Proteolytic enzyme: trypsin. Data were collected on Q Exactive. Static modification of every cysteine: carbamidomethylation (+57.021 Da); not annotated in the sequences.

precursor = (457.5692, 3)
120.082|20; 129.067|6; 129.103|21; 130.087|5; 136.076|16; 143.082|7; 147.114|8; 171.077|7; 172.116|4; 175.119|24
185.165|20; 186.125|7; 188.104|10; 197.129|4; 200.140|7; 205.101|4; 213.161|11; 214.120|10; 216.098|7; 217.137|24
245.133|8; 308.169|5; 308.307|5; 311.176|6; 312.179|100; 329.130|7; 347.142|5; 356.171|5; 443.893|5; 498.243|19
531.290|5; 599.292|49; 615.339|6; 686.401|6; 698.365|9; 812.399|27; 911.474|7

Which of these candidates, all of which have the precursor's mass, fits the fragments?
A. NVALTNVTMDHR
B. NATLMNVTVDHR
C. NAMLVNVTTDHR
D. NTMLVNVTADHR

Selected: D, NTMLVNVTADHR.

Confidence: 99%
Peaks accounted for: 175.12 = y1 | 185.17 = internal LV-CO | 186.13 = internal VN-CO | 188.10 = a2 | 205.10 = y3-H2O++ | 213.16 = internal LV | 214.12 = internal VN | 216.10 = b2 | 217.14 = internal ML-CO | 245.13 = internal ML | 312.18 = y2 | 329.13 = b3-H2O | 347.14 = b3 | 498.24 = y4 | 599.29 = y5 | 698.37 = y6 | 812.40 = y7 | 911.47 = y8